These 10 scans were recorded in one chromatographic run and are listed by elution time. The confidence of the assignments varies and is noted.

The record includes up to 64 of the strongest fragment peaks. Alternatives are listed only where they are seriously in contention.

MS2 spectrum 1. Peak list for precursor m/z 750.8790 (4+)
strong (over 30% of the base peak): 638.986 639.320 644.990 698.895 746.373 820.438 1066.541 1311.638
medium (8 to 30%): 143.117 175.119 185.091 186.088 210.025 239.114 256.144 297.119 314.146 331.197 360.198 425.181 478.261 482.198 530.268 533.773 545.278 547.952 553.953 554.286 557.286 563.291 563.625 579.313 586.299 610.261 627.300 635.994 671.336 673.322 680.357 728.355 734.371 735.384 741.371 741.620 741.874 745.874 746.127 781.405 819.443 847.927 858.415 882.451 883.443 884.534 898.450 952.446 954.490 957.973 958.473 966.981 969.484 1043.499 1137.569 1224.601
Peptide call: HTLGLRTDEGNKEHVSSAPSTTTTTTTR selected as M+2
Match confidence: 0.98
Chemical formula: C122H204N40O48; Explained intensity: 50%; Bond coverage: 14 of 27; Precursor neutral mass: 2999.487 Da (M+2 peak)
Annotated peaks:
1066.541: y10
644.990: b18^3+
1311.638: y13
746.373: parent-17^4+ isotope
680.357: y6
781.405: y7
746.127: parent-17^4+
966.981: b18^2+
239.114: b2
579.313: y5
533.773: y10^2+
563.625: b15^3+ isotope
882.451: y8
969.484: y9
331.197: b6-17^2+
563.291: b15^3+
958.473: b18-17^2+
745.874: parent-18^4+
1224.601: y12
478.261: y4
175.119: y1
1137.569: y11
954.490: y27^3+
957.973: b18-18^2+
185.091: int PS
530.268: b14^3+

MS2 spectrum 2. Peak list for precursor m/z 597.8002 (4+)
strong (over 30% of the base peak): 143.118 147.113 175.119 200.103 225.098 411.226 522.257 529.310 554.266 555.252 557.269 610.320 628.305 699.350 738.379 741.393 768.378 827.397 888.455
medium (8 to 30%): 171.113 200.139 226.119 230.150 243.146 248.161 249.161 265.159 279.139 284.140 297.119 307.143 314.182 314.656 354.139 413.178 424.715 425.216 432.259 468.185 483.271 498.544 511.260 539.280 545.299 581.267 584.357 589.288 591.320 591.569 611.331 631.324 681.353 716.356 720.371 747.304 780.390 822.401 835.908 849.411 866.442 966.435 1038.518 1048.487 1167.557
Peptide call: NKAQDAAQYTKETAQGAAQYTK selected as M+2
Match confidence: 0.99
Chemical formula: C101H160N30O37; Explained intensity: 52%; Bond coverage: 16 of 21; Precursor neutral mass: 2387.172 Da (M+2 peak)
Annotated peaks:
738.379: y7
610.320: y5
557.269: b5
628.305: b6
699.350: b7
147.113: y1
411.226: y3
200.103: int AQ
827.397: b8
522.257: y4-17
849.411: y8-17
835.908: y15-17^2+
200.139: int KA
248.161: y2
681.353: y6
780.390: y14^2+
539.280: y4
1038.518: y10
230.150: y2-18
716.356: b13-18^2+
866.442: y8
226.119: b2-17
425.216: b4-17
1167.557: y11
314.182: b3
243.146: b2
314.656: b6^2+
720.371: y7-18
511.260: y10-17^2+
424.715: y8-18^2+
279.139: b5^2+

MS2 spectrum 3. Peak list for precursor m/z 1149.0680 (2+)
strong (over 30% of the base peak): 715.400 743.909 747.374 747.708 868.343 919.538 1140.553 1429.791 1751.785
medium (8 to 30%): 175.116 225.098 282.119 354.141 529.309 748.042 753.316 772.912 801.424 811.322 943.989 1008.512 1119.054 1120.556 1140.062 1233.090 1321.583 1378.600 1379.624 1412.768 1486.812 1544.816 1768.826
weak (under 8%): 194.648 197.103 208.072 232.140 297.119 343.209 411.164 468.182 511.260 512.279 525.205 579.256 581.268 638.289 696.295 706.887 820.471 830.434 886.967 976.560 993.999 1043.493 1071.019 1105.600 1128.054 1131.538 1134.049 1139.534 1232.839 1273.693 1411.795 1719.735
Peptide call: [Carbamidomethyl]-SHENIDDPARADVYKPSLGR
Match confidence: 0.40
Also possible: SH[Carbamidomethyl]ENIDDPARADVYKPSLGR (confidence 0.25); SHE[Carbamidomethyl]NIDDPARADVYKPSLGR (confidence 0.05)
These differ only in where the modification sits.
Precursor neutral mass: 2296.121 Da
Annotated peaks under the best match:
715.400: y13^2+
1751.785: b15-17
868.343: b7
1429.791: y13
1140.553: parent-17^2+
919.538: y8
772.912: y14^2+
753.316: b6
1378.600: b12
1140.062: parent-18^2+
943.989: y17^2+
529.309: y5
1008.512: y18^2+
1544.816: y14
282.119: b2
175.116: y1
1412.768: y13-17
1768.826: b15
511.260: int PARAD
1105.600: y10
706.887: y13-17^2+
411.164: b3
512.279: y5-17
638.289: b5
830.434: y15^2+
886.967: y16^2+
232.140: y2
820.471: y7
525.205: b4

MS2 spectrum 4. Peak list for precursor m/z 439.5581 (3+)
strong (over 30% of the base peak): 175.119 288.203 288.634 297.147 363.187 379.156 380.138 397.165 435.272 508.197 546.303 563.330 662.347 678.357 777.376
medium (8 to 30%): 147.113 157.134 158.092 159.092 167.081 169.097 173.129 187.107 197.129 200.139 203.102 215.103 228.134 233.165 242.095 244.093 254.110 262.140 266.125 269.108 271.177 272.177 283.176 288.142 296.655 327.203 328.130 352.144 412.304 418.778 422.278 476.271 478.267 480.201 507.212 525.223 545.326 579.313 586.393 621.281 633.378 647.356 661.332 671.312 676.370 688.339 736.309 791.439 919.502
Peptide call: QMHQIDQFLR selected as M+1
Match confidence: 0.99
Chemical formula: C57H90N18O16S; Explained intensity: 59%; Bond coverage: 7 of 9; Precursor neutral mass: 1315.652 Da (M+1 peak)
Annotated peaks:
508.197: b4-17
288.203: y2
175.119: y1
546.303: y4-17
563.330: y4
435.272: y3
678.357: y5
380.138: b3-17
397.165: b3
379.156: b3-18
621.281: b5-17
266.125: int HQ
791.439: y6
271.177: y2-17
254.110: b4-18^2+
507.212: b4-18
736.309: b6-17
919.502: y7
525.223: b4
661.332: y5-17
158.092: y1-17
242.095: b2-18
269.108: int MH
244.093: int DQ

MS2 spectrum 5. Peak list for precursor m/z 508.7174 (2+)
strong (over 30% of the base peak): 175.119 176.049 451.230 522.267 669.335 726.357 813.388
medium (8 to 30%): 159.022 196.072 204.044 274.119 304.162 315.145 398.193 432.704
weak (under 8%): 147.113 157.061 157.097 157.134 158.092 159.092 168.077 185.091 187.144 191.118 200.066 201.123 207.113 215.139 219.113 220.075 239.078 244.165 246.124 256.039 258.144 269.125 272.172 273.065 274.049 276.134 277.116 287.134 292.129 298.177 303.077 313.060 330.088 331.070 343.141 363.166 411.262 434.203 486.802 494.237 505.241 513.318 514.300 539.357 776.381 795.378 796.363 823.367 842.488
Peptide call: [Carbamyl]-C[Carbamidomethyl]SGFAFER
Match confidence: 0.90
Chemical formula: C43H61N13O14S; Error: +2.0 ppm; Explained intensity: 72%; Bond coverage: 7 of 7; Protein match: 12S seed storage protein CRB (CRB, P15456); Position in protein: 63-70; Precursor neutral mass: 1015.420 Da
Annotated peaks:
813.388: y7
522.267: y4
726.357: y6
451.230: y3
176.049: a1
175.119: y1
669.335: y5
204.044: b1
274.119: int SGF-18
304.162: y2
398.193: y7-18^2+
434.203: y3-17
287.134: y2-17
330.088: b3-18
363.166: int SGFA
219.113: int FA
292.129: int SGF
795.378: y7-18
191.118: int FA-28
158.092: y1-17
276.134: int GFA
796.363: y7-17
505.241: y4-17
277.116: int FE
273.065: b2-18

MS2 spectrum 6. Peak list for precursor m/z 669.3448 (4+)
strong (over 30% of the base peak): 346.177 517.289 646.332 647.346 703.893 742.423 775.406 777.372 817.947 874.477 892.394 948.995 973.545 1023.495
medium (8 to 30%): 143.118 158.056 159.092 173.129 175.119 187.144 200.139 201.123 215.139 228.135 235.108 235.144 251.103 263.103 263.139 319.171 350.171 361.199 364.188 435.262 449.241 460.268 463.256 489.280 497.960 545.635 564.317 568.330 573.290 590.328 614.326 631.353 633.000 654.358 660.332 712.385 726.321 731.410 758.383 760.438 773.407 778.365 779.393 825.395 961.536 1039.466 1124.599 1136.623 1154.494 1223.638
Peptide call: LREGASKPPKAGDVLDFDMEGVWR selected as M+1
Match confidence: 0.99
Chemical formula: C118H185N33O36S; Explained intensity: 43%; Bond coverage: 14 of 23; Precursor neutral mass: 2673.350 Da (M+1 peak)
Annotated peaks:
517.289: y4
646.332: y5
817.947: b16^2+
777.372: y6
892.394: y7
703.893: b14^2+
742.423: b7
948.995: b18^2+
760.438: b15^2+
175.119: y1
1154.494: y9
1039.466: y8
654.358: b13^2+
460.268: y3
200.139: int KA
545.635: b16^3+
361.199: y2
235.108: int DF-28
614.326: b6
263.103: int DF
633.000: b18^3+
568.330: b11^2+
159.092: imm(W)

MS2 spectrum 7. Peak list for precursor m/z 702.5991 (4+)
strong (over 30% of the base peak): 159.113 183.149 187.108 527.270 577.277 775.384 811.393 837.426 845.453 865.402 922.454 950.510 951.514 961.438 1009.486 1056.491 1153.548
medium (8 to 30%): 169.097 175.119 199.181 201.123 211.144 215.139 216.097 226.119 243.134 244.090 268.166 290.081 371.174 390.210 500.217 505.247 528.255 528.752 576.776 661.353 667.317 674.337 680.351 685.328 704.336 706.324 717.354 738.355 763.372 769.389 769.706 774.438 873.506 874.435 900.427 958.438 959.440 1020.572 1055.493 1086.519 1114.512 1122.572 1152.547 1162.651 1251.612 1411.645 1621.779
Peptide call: VSVTNPYSHSIPIC[Carbamidomethyl]EISFTFHSAGR selected as M+1
Match confidence: 0.85
Chemical formula: C125H188N34O38S; Explained intensity: 52%; Bond coverage: 13 of 24; Protein match: Probable desiccation-related protein LEA14 (LEA14, O03983); Position in protein: 45-69; Precursor neutral mass: 2806.367 Da (M+1 peak)
Annotated peaks:
1009.486: y9
811.393: y14^2+
775.384: y7
1153.548: y20^2+
922.454: y8
159.113: a2
187.108: b2
183.149: int IP-28
527.270: y5
390.210: y4
1122.572: y10
674.337: y6
706.324: y12^2+
500.217: int PIC[Carbamidomethyl]E
243.134: int EI
1411.645: y12
215.139: int EI-28
1251.612: y11
268.166: b3-18
290.081: int C[Carbamidomethyl]E
505.247: y9^2+
175.119: y1
1621.779: y14
211.144: int IP
201.123: int VT
685.328: int PYSHSI
371.174: int PIC[Carbamidomethyl]
216.097: int TN
169.097: b2-18

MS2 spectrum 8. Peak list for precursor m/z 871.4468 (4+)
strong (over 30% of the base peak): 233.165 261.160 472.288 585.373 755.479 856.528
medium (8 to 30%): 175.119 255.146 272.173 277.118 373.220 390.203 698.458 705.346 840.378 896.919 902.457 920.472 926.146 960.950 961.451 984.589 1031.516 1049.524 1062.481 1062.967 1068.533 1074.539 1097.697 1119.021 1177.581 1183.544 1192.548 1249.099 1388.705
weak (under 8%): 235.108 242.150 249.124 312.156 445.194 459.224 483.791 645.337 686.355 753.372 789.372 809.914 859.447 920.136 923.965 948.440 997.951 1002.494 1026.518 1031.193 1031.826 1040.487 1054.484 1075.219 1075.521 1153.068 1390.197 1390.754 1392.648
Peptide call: LFESLDPEEQKLWHSHDYEIQTGLLVTPR selected as M+2
Match confidence: 0.99
Chemical formula: C158H238N40O49; Explained intensity: 67%; Bond coverage: 14 of 28; Precursor neutral mass: 3481.758 Da (M+2 peak)
Annotated peaks:
233.165: a2
856.528: y8
585.373: y5
755.479: y7
472.288: y4
261.160: b2
373.220: y3
984.589: y9
926.146: y23^3+
698.458: y6
1192.548: b19^2+
272.173: y2
1388.705: y23^2+
277.118: int FE
390.203: b3
705.346: b6
1249.099: b20^2+
1119.021: b18-18^2+
255.146: y2-17
175.119: y1
1183.544: b19-18^2+
1026.518: y17^2+
242.150: int IQ
249.124: int FE-28
1031.193: y26^3+
483.791: y9-18^2+
459.224: b4-18
445.194: int ESLD

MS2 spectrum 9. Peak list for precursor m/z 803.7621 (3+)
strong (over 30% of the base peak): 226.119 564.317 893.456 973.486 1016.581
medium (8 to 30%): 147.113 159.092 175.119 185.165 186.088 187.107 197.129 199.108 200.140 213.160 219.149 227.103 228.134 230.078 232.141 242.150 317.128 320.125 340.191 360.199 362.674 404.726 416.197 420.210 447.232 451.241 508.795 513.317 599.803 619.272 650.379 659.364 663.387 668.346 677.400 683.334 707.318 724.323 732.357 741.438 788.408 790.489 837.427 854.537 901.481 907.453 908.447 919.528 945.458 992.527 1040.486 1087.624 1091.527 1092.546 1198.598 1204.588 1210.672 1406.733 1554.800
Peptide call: QQKQNNIFN[Deamidated]GFAPEILAQAFK selected as M+2
Match confidence: 0.50
Also possible: QQKQNNIFNGFAPEILAQAFK selected as M+3 (confidence 0.35)
A deamidated peptide is hard to tell from a heavier isotope of the unmodified one.
Protein match: 12S seed storage protein CRB (CRB, P15456); Position in protein: 202-222; Precursor neutral mass: 2408.264 Da (M+2 peak)
Annotated peaks under the best match:
1016.581: y9
564.317: y5
508.795: y9^2+
677.400: y6
790.489: y7
1406.733: y13
1087.624: y10
340.191: int PEI
837.427: b7-17
919.528: y8
320.125: int FN[Deamidated]G
147.113: y1
362.674: b6-17^2+
Probable second peptide in the scan: NLRPFLIAGNNPQGQEWLQGR (3+), giving y1 175.119, b2 228.134, y2 232.141, y3 360.199, y5 659.364, b6 741.438, y6 788.408, y8 973.486, y10 1198.598, b11 1210.672

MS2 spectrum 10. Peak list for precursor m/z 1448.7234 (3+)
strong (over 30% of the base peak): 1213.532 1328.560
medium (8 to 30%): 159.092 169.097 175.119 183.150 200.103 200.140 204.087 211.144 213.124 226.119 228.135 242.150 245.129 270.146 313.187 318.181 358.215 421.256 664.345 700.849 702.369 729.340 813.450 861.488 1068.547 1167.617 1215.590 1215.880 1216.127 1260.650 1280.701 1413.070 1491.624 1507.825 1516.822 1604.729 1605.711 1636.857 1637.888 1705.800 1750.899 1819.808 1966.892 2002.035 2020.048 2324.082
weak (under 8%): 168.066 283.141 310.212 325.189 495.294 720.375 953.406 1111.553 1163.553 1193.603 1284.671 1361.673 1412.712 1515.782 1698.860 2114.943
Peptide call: GFLVDAVTQHVINLENPATPLFFNTLYDPYC[Carbamidomethyl]EGADFVR selected as M+1
Match confidence: 0.98
Chemical formula: C200H292N48O59S; Explained intensity: 54%; Bond coverage: 18 of 37; Precursor neutral mass: 4343.148 Da (M+1 peak)
Annotated peaks:
1213.532: y10
1328.560: y11
1491.624: y12
1750.899: b16
175.119: y1
1280.701: b12
211.144: int PL
2324.082: y19
1167.617: b11
1636.857: b15
421.256: y3
1068.547: b10
200.140: int IN-28
664.345: y6
1604.729: y13
1819.808: y15
1966.892: y16
228.135: int IN
169.097: int PA
183.150: int PL-28
2020.048: b19
270.146: int PAT
2002.035: b19-18
1507.825: b14
358.215: int PLF
318.181: b3
953.406: y8
283.141: int NPA
720.375: int PLFFNT

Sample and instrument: This one is from Arabidopsis thaliana. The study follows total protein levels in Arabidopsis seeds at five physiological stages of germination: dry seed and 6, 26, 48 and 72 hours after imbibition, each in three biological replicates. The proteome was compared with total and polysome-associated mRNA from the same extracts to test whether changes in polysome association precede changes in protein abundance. Conditions of this sample: strain: Columbia-0; material: germinating seeds; genotype: wild type; extract: total protein, chloroform/methanol precipitation, tryptic digest. The proteins had been digested by trypsin. Instrument: Q Exactive HF, HCD.